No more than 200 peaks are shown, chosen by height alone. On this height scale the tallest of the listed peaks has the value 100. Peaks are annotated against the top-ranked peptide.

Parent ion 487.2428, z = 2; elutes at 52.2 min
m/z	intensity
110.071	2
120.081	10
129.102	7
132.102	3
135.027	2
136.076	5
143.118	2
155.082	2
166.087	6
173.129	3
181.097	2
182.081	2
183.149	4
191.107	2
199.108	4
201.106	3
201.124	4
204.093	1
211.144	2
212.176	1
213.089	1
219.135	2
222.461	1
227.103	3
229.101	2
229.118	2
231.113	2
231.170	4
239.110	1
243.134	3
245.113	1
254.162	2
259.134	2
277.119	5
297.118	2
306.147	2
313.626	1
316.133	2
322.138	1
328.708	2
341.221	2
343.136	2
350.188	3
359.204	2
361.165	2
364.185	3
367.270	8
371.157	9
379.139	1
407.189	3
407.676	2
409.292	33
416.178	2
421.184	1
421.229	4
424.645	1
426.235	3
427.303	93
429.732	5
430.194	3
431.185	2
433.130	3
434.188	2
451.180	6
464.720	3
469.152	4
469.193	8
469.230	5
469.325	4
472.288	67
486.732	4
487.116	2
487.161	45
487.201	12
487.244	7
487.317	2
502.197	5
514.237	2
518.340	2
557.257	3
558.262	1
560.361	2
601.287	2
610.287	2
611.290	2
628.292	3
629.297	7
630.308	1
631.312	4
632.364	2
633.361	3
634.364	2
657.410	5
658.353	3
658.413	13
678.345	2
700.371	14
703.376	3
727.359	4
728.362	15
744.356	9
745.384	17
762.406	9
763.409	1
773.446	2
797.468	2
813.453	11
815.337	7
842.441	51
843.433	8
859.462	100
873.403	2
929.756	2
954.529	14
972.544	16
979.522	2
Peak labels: 132.10 (y(1) +L); 219.14 (y(2) +S); 472.29 (y(4) +PR); 658.35 (y(6) +AD); 745.38 (y(7) +S); 842.44 (y(8) +P); 229.10 (b(2) +MP); 316.13 (b(3) +S); 502.20 (b(5) +AD); 201.12 (y(2)-H2O); 728.36 (y(7)-NH3); 201.11 (a(2)); 487.24 (precursor++); 371.16 (internal PSAD)
Candidates:
1. MPSADPRSL | 99%
Modified residues: none | Elemental formula: C40H68N12O14S | Theoretical neutral mass: 972.4699 Da | Precursor error: +1.2 ppm | Intensity explained: 23% | Stretches of unproven order: A4-D5, P6-R7

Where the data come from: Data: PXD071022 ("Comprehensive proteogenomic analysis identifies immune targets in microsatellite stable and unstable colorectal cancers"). The sample comes from Homo sapiens. Conditions of this sample: material: primary tumor tissue (rectum); clinical group: rectum adenocarcinoma; extract: HLA class I peptides (W6/32 immunoprecipitation). No protease was used to prepare these peptides. Instrument used: Orbitrap Ascend.